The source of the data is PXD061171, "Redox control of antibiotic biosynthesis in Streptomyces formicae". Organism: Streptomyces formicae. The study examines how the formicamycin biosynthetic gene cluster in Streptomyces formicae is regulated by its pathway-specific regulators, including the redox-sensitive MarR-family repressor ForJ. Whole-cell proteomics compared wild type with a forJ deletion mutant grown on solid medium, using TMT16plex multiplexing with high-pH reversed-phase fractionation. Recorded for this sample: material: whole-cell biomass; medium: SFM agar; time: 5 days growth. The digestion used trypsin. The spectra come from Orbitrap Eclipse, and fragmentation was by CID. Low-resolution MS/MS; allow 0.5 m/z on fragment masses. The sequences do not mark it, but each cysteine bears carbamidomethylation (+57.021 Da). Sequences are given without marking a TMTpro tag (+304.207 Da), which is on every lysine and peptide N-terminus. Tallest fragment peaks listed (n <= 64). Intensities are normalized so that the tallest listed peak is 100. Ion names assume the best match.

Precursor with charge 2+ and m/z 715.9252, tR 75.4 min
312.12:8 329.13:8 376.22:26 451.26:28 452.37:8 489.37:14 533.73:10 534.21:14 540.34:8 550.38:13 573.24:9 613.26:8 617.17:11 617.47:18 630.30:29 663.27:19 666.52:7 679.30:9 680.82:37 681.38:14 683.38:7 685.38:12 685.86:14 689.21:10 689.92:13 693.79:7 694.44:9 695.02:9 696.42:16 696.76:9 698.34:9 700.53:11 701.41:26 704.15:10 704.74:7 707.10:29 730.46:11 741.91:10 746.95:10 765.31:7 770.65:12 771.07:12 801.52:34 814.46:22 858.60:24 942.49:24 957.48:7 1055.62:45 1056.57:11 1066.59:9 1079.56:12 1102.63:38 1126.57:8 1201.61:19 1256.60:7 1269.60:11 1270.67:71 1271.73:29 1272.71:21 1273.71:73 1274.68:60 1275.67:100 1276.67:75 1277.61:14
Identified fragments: 329.13 y3 | 573.24 y5 | 630.30 y6 | 701.41 y7 | 814.46 y8 | 942.49 y9 | 1055.62 y10 | 376.22 b1 | 489.37 b2 | 617.47 b3 | 730.46 b4 | 801.52 b5 | 858.60 b6 | 1102.63 b8 | 1256.60 b10 | 312.12 y3-NH3 | 683.38 y7-H2O | 707.10 parent-H2O²⁺ | 1056.57 y10 13C
Likeliest peptide: ALQLAGPFPGR - confident
PTMs: only the fixed ones
Calculated mass: 1429.8366 Da
Intensity explained: 31%
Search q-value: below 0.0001
Source protein: Probable succinyl-diaminopimelate desuccinylase (KY5_0940c, A0A291Q371)
Location: 134-144
Species: Streptomyces formicae
Measured neutral mass: 1429.836 Da
Order not shown by the fragments: P7-F8, P9-G10